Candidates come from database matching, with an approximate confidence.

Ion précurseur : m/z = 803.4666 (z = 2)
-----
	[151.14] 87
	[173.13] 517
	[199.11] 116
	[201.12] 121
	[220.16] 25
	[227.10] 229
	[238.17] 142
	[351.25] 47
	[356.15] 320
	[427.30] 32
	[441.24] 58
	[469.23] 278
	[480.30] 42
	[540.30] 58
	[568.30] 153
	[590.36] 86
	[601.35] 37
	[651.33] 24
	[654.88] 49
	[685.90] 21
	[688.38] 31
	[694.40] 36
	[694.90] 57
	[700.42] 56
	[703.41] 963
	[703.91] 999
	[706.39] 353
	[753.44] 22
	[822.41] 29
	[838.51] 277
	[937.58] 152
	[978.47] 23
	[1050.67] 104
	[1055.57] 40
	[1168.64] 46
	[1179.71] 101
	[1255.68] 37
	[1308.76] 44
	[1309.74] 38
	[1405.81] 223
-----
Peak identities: {"151.14": "y1 +K(+4.03)", "238.17": "y2 +S", "351.25": "y3 +L", "480.30": "y4 +E", "706.39": "y6 +PE", "838.51": "y7 +K(+4.03)", "937.58": "y8 +V", "1050.67": "y9 +L", "1179.71": "y10 +E", "590.36": "y10++", "1308.76": "y11 +E", "654.88": "y11++", "1405.81": "y12 +P", "703.41": "y12++", "201.12": "b2 +TV", "1255.68": "b11", "220.16": "y2-H2O", "688.38": "y6-H2O", "694.40": "y12-H2O++", "694.90": "y12-NH3++", "651.33": "b6-H2O", "173.13": "a2", "199.11": "int(PE-CO)", "227.10": "int(PE)", "356.15": "int(PEE)", "469.23": "int(PEEL)", "568.30": "int(PEELV)", "700.42": "int(PEELVK(+4.03))", "703.91": "y12++ isotope"}
Best hit: TVPEELVK(+4.03)PEELSK(+4.03) (prob. 0.99)
Modifications: a SILAC label on K8 and a SILAC label on K14; Formula: C71H112[2H]8N16O25; Mass error: +4.6 ppm; Share of listed intensity explained: 93%; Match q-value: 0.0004; Source protein: Pre-mRNA-processing factor 19 (PRPF19, Q9UMS4); Protein's organism: Homo sapiens; Residues the ladder does not order: T1-V2, P9-E10

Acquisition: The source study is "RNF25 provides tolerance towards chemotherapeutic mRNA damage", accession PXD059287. Sample species: Homo sapiens. The sample: strain: HAP1; material: cells; dose: 5 µM; time: 4 hours; extract: diGly (ubiquitin remnant) peptide enrichment. Proteolysis: trypsin. For these measurements the instrument was Q Exactive Plus and fragmentation was done by HCD.